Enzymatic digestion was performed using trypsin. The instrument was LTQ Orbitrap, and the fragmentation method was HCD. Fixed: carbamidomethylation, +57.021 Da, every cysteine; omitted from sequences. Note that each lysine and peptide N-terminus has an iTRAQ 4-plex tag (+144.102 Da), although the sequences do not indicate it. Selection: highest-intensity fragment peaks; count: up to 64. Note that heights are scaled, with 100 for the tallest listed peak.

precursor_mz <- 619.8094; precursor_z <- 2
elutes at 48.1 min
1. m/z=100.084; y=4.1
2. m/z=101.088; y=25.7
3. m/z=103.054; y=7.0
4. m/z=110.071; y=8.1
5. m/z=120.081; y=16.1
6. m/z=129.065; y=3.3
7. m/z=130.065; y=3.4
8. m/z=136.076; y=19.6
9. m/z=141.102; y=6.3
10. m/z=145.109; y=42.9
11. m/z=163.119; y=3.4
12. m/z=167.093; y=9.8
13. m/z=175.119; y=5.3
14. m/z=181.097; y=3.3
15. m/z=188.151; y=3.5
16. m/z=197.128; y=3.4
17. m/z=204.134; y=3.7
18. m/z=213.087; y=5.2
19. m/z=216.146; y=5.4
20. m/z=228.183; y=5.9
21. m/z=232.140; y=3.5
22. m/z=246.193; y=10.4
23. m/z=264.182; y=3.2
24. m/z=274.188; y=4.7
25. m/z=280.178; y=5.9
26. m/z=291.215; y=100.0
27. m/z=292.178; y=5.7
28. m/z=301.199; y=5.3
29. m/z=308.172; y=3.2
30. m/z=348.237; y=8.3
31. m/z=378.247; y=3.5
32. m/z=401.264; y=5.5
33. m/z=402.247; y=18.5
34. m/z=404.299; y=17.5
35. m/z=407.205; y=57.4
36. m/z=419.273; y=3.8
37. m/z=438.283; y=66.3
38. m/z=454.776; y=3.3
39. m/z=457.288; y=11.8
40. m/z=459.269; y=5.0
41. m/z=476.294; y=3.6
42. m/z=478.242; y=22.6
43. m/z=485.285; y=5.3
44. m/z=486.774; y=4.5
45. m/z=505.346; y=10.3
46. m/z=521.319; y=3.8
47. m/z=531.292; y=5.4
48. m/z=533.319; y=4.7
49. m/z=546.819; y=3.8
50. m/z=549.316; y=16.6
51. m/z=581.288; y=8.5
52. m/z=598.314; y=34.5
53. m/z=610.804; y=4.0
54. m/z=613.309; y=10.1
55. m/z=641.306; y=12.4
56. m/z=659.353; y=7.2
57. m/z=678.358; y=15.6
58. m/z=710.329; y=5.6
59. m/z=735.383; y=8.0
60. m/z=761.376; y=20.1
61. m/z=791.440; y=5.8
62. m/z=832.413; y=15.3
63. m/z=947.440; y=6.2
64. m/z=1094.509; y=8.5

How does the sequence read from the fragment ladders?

Precursor m/z = 619.8094, charge = 2+, neutral mass = 1237.604 Da.

We read the y series from the C-terminus, starting from water plus a proton (19.018):
y1 291.215: +272.197 = K(+144.10)
y2 438.283: +147.068 = F
y3 598.314: +160.031 = C(+57.02)
y4 761.376: +163.062 = Y
y5 832.413: +71.037 = A
y6 947.440: +115.027 = D
Remainder from the last y ion to MH+: 291.17 = F with the terminal +144.10

b series, read from the N-terminus, beginning at a proton (1.007):
b1 292.178: +291.171 = F with the terminal +144.10
b2 407.205: +115.027 = D
b3 478.242: +71.037 = A
b4 641.306: +163.064 = Y
From the final b ion to the whole peptide (MH+ minus water): 579.29 = an unresolved gap

Peptide: FDAYCFK | calculated mass: 1237.605 Da.

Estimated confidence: 99%
Marked peaks: 120.081 immonium F, 136.076 immonium Y, 145.109 tag ion, 264.182 a1+, 274.188 y1-NH3+, 291.215 y1+, 292.178 b1+, 407.205 b2+, 438.283 y2+, 478.242 b3+, 581.288 y3-NH3+, 598.314 y3+, 610.804 precursor-H2O++, 613.309 a4+, 641.306 b4+, 761.376 y4+, 832.413 y5+, 947.440 y6+